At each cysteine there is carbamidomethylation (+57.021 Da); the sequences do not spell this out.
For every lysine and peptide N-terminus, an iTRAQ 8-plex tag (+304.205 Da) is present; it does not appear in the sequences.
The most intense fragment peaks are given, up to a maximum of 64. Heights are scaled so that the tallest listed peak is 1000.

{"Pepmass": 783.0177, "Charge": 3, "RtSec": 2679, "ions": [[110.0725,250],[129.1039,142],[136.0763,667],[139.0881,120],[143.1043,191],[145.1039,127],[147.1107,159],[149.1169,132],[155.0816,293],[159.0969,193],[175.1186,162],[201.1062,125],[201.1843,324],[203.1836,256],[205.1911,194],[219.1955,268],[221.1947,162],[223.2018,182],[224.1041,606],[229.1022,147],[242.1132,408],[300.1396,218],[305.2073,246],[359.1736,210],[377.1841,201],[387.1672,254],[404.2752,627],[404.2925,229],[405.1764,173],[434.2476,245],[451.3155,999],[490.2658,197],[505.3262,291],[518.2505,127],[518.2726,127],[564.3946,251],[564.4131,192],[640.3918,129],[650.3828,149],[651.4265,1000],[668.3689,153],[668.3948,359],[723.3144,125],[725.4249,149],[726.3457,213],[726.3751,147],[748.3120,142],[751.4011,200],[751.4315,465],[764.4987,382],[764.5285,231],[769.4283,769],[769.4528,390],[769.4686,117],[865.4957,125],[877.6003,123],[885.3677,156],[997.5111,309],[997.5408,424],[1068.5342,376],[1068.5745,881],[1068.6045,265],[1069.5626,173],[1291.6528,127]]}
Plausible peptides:
1. EYEMESLFEHYCYSR, good, 90%
PTMs: only the fixed ones
Formula: C97[13C]7H147N24[15N]O33S2
Monoisotopic mass: 2346.0240 Da
Precursor error: +3.1 ppm
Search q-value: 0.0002
Source protein: Xaa-Pro dipeptidase (PEPD, A0ABI7X4S9)
Location: 271-285
Taxon: Felis catus
Observed mass: 2346.031 Da
Stretches of unproven order: Y2-E3, M4-E9, Y11-S14
Peak annotations:
  110.0725 immonium H
  136.0763 immonium Y
  175.1186 y1
  434.2476 b1
  726.3751 b3
  748.3120 y5
  885.3677 y6

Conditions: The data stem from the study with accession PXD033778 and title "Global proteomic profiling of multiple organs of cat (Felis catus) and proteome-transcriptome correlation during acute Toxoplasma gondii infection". organism=Felis catus. Experimental condition: time: 7 days post-infection. Proteins were cut into peptides with trypsin. Mass spectrometer used: TripleTOF 5600.